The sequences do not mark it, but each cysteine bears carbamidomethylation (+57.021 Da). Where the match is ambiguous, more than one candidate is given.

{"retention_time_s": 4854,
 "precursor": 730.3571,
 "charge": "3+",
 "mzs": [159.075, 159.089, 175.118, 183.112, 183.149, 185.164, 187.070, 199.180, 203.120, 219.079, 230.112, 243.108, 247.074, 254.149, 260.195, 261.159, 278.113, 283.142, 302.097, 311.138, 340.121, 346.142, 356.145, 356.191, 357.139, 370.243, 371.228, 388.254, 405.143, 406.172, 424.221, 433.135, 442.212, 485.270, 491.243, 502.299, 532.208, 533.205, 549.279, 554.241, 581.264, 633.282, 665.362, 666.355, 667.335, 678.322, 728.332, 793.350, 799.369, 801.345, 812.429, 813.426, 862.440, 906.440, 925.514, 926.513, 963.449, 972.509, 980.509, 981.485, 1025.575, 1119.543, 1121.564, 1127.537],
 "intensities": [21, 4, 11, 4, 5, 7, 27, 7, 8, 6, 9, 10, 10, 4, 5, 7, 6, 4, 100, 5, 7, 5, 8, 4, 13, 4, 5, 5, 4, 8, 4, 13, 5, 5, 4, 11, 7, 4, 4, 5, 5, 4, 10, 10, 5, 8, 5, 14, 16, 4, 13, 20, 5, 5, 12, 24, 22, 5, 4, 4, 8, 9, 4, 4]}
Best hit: SDHIGAFAVTAGVGLDELCTR (99%)
PTMs: only the fixed ones; Elemental formula: C93H149N27O32S; Bond coverage: 12 of 20; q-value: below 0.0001; Protein match: Methionine synthase (metH, A0A0K2GCU2); Location: 1060-1080; Measured neutral mass: 2188.049 Da
Fragment matches:
y8: 963.449
b8: 799.369
y6: 793.350
y1: 175.118
y10: 1119.543
y5: 678.322
b3: 340.121
y7: 906.440
b7: 728.332
b6: 581.264
b10-H2O 2+: 491.243
b12: 1127.537
y4: 549.279
b10-H2O: 981.485
Further peaks fit a co-eluting peptide: DADMVIFYNQIK, 2+, precursor 728.86. Ions: b2 187.070, y2 260.195, b3 302.097, y3 388.254, b4 433.135, y4 502.299, b5 532.208, y5 665.362, y6 812.429, y7 925.514

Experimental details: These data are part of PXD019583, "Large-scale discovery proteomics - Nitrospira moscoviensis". Species sampled: Nitrospira moscoviensis. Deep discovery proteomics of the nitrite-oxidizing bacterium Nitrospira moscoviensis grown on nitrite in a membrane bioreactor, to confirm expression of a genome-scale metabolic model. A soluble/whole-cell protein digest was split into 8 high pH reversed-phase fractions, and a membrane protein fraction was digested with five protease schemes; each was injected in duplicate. Sample conditions: run type: fraction series; strain: M-1; genome: NZ_CP011801.1; material: cells; medium: NOB mineral salts medium with nitrite; setting: membrane bioreactor, steady state; extract: soluble protein fraction, high pH reversed-phase fractionated; fraction: high pH fraction 6. Protease: trypsin. MS instrument: Q Exactive.